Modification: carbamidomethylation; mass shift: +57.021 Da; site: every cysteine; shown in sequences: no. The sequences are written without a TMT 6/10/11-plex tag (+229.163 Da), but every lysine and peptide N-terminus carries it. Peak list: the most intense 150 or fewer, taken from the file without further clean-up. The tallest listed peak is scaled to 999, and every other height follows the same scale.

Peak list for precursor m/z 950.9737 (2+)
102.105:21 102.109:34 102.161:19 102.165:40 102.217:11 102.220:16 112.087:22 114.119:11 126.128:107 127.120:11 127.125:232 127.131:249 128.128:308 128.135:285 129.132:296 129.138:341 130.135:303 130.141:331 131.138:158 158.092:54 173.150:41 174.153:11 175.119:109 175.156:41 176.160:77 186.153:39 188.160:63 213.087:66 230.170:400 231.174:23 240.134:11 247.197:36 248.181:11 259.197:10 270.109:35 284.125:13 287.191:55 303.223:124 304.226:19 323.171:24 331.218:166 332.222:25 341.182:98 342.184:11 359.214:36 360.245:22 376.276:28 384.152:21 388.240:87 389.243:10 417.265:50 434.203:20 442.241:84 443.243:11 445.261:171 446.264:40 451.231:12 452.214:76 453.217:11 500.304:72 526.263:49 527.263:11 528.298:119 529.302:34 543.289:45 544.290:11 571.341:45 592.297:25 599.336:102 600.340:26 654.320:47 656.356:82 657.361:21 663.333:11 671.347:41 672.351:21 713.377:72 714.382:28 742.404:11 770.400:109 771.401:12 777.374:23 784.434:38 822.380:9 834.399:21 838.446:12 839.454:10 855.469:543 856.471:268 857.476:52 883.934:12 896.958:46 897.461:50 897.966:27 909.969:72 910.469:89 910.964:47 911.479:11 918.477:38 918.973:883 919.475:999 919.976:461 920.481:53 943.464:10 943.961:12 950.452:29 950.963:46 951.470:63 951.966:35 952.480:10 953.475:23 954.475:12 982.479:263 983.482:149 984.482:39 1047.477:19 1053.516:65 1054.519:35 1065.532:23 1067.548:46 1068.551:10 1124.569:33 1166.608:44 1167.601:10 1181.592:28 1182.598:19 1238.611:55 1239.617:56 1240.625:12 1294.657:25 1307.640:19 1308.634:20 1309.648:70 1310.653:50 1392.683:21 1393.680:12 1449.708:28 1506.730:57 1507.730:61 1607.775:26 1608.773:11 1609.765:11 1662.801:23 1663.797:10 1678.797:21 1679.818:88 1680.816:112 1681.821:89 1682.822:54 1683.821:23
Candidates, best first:
1. TGGM(ox)AGGGPDALQTD(-h2o)GLR (prob. 0.85)
Modified residues: oxidation on M4 and dehydration on D15 | Chemical formula: C75[13C]4H130N23[15N]O28S | Precursor mass error: +0.9 ppm | Explained intensity: 81% | Bond coverage: 14 of 17 | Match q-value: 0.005 | Species: Mus musculus | Precursor neutral mass: 1899.933 Da | Stretches of unproven order: P9-D10, D15-L17
Peak identities: [(919.475, "precursor-CH4SO++ isotope"), (918.973, "precursor-CH4SO++"), (855.469, "y8"), (919.976, "precursor-CH4SO++ 2nd isotope"), (230.170, "whole tag"), (129.138, "tag reporter"), (130.141, "tag reporter"), (128.128, "tag reporter"), (130.135, "tag reporter"), (129.132, "tag reporter"), (128.135, "tag reporter"), (856.471, "y8 isotope"), (982.479, "b10-CH4SO"), (127.131, "tag reporter"), (127.125, "tag reporter"), (445.261, "b3"), (331.218, "b1"), (131.138, "tag reporter"), (983.482, "b10-CH4SO isotope"), (303.223, "a1"), (528.298, "b4-CH4SO"), (175.119, "y1"), (770.400, "b8-CH4SO"), (126.128, "tag reporter"), (599.336, "b5-CH4SO"), (388.240, "b2"), (442.241, "y4"), (656.356, "b6-CH4SO"), (713.377, "b7-CH4SO"), (1309.648, "y14"), (1053.516, "b11-CH4SO"), (1507.730, "y17-CH4SO isotope"), (1506.730, "y17-CH4SO"), (1239.617, "y13 isotope"), (1238.611, "y13"), (158.092, "y1-NH3"), (920.481, "precursor-CH4SO++ 3rd isotope"), (857.476, "y8 2nd isotope"), (1310.653, "y14 isotope"), (417.265, "a3"), (526.263, "y5-NH3"), (654.320, "y6-NH3"), (1067.548, "y10"), (543.289, "y5"), (1166.608, "b12-CH4SO"), (671.347, "y6"), (446.264, "b3 isotope"), (984.482, "b10-CH4SO 2nd isotope"), (784.434, "y7"), (270.109, "int GPD"), (1054.519, "b11-CH4SO isotope"), (529.302, "b4-CH4SO isotope"), (1124.569, "y11"), (714.382, "b7-CH4SO isotope"), (1181.592, "y12"), (1449.708, "y16-CH4SO"), (600.340, "b5-CH4SO isotope"), (1294.657, "b13-CH4SO"), (592.297, "b4"), (332.222, "b1 isotope"), (953.475, "y9-NH3"), (777.374, "b7"), (231.174, "whole tag isotope"), (112.087, "Imm-R-NH3"), (360.245, "a2"), (672.351, "y6 isotope"), (657.361, "b6-CH4SO isotope"), (1392.683, "y15-CH4SO"), (384.152, "int QTD(-h2o)G"), (834.399, "b8"), (304.226, "a1 isotope"), (1182.598, "y12 isotope"), (284.125, "int PDA"), (771.401, "b8-CH4SO isotope"), (1240.625, "y13 2nd isotope"), (954.475, "y9-NH3 isotope"), (1393.680, "y15-CH4SO isotope"), (838.446, "y8-NH3"), (663.333, "b5"), (127.120, "tag reporter"), (544.290, "y5 isotope"), (443.243, "y4 isotope"), (527.263, "y5-NH3 isotope"), (1068.551, "y10 isotope"), (389.243, "b2 isotope"), (839.454, "y8-NH3 isotope")]

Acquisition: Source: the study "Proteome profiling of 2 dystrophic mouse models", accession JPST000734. Biological source: Mus musculus. Conditions of this sample: strain: C57BL/6 background; material: tibialis anterior muscle; health: mixed: healthy and Duchenne muscular dystrophy models; time: 16 weeks of age; multiplexed genotypes: wild type, mdx, mdx52 (3 mice each); fraction: IEF fraction 23. Proteins were digested with trypsin. Acquired on Q Exactive with HCD.